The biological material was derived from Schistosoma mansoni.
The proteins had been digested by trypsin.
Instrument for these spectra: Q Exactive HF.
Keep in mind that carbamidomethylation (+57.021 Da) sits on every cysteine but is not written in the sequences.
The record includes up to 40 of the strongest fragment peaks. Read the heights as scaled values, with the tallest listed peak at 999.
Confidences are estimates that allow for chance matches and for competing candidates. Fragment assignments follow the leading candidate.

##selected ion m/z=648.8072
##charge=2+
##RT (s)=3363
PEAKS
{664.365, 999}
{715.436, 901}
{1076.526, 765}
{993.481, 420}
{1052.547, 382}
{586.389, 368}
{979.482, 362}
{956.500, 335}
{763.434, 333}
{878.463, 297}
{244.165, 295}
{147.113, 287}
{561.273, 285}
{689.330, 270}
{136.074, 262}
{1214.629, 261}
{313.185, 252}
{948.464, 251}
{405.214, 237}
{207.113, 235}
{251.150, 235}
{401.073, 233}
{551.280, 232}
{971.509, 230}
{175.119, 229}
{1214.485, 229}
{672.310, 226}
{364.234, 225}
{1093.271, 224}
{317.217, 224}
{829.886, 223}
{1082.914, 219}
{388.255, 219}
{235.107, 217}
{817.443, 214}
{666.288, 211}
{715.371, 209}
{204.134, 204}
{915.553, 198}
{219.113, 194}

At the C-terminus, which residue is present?
Lysine, written K.

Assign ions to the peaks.
147.113 (y1); 551.280 (y4); 664.365 (y5); 763.434 (y6); 878.463 (y7); 993.481 (y8); 405.214 (y3-NH3); 1076.526 (y9-CH4SO)

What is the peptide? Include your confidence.
GVM(ox)DDVLEQFK (99%)

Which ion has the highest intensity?
You are looking at y5 at m/z 664.365, which corresponds to the last 5 residues (LEQFK), charge 1+.

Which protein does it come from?
Epsin 4/enthoprotin, putative (A0A3Q0KN75), residues 240 to 250.

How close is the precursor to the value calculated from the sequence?
The expected m/z is 648.8107, making the error -5.3 ppm.

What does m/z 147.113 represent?
Ion y1 is the peak at m/z 147.113: the last residue (K), charge 1+.